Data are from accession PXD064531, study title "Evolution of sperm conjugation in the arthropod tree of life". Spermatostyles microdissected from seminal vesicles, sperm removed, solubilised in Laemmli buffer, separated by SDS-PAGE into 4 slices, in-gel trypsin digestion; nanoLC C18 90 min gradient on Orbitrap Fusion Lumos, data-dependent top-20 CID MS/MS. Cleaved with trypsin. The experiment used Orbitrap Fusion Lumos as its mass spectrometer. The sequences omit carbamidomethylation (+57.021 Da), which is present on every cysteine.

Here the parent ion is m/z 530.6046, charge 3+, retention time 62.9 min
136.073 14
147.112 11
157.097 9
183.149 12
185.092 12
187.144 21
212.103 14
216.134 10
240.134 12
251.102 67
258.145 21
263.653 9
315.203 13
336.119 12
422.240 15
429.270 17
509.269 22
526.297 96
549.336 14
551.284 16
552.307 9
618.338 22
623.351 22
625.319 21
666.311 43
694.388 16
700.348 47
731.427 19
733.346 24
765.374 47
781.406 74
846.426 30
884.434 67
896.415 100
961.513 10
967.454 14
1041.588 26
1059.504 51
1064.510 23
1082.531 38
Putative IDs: {"SKVPNPAMVDEFQK": "near certain, 99%"}
Modified residues: none
Chemical formula: C70H112N18O22S
Calculated monoisotopic mass: 1588.7919 Da
Intensity explained: 44%
Bonds covered: 10 of 13
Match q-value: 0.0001
Measured neutral mass: 1588.792 Da
Order not fixed by the main ion series: S1-K2, P4-N5, F12-Q13
Peak annotations: {"y1": 147.112, "y3": 422.240, "y4": 551.284, "y5": 666.311, "y6": 765.374, "y7": 896.415, "y8": 967.454, "y9": 1064.510, "b2": 216.134, "b3": 315.203, "b5": 526.297, "b5 2+": 263.653, "b6": 623.351, "b7": 694.388, "y2-NH3": 258.145, "b5-NH3": 509.269, "int. PN": 212.103}